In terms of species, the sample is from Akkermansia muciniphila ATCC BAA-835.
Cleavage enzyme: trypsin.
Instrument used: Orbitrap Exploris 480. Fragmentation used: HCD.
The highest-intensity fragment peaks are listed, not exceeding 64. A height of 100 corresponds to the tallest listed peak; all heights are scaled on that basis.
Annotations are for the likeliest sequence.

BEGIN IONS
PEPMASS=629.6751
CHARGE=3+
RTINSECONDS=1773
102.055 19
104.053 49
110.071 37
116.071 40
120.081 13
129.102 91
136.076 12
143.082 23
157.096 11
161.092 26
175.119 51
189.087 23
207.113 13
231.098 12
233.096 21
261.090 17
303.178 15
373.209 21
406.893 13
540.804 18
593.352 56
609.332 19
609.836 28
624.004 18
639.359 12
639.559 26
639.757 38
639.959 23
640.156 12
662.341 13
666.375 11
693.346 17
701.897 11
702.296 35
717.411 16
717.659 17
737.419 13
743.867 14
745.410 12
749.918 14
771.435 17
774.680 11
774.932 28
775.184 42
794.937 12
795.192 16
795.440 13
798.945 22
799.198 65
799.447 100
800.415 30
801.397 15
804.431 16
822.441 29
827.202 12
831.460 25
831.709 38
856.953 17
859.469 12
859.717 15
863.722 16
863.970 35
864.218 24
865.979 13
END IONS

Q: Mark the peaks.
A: 593.352 -> y(10)²⁺; 175.119 -> y(1); 800.415 -> b(14)²⁺; 822.441 -> y(14)²⁺; 831.460 -> y(7); 102.055 -> imm(E); 624.004 -> prec-NH3³⁺; 693.346 -> b(12)²⁺; 856.953 -> b(15)²⁺; 303.178 -> a(3); 801.397 -> b(7); 743.867 -> b(13)²⁺

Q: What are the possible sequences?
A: SRSQQDVVREAETLIR
ID confidence: confident, 99%